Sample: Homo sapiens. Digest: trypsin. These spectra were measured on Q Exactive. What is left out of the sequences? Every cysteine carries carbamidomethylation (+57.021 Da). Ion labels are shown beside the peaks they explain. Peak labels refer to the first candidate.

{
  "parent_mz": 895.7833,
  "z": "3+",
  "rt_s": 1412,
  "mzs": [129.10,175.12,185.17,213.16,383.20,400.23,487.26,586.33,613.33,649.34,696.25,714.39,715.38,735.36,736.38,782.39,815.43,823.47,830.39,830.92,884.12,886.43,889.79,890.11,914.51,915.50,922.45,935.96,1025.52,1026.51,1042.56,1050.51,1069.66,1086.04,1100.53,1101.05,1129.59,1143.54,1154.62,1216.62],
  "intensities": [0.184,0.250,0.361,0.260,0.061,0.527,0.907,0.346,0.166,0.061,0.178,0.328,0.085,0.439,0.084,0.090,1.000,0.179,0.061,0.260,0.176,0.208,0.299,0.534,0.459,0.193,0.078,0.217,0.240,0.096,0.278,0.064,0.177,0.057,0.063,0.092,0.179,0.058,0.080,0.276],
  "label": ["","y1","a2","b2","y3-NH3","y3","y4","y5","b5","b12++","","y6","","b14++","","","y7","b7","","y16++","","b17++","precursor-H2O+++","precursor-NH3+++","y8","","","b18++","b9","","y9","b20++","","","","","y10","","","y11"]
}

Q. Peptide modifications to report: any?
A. No, none to report.

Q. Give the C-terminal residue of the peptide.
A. That is arginine (R).

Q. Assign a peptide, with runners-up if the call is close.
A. VLEDRPLSDKGSGDSSQVTQVSPQR [0.99]

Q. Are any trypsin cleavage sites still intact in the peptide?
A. 1 in total, after K10.